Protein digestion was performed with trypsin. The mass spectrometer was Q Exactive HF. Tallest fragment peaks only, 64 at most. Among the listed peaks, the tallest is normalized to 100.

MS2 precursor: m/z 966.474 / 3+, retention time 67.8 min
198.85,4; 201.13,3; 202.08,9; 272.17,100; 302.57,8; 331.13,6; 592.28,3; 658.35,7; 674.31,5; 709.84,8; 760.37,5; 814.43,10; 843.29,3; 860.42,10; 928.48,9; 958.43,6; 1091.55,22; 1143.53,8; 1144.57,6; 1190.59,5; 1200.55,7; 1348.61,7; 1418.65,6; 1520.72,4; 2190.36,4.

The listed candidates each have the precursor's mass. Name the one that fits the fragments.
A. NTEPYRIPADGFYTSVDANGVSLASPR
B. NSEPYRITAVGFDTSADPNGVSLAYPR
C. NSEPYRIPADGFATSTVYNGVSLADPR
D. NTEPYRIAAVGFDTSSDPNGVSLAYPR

Choice C, NSEPYRIPADGFATSTVYNGVSLADPR.

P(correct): 0.99
Identified fragments: [(202.08, "b2+"), (272.17, "y2+"), (331.13, "b3+"), (592.28, "b11-NH3++"), (658.35, "y6+"), (674.31, "b12++"), (709.84, "b13++"), (760.37, "b14++"), (814.43, "y8+"), (860.42, "b7+"), (928.48, "y9+"), (1091.55, "y10+"), (1143.53, "b10+"), (1200.55, "b11+"), (1418.65, "b13+")]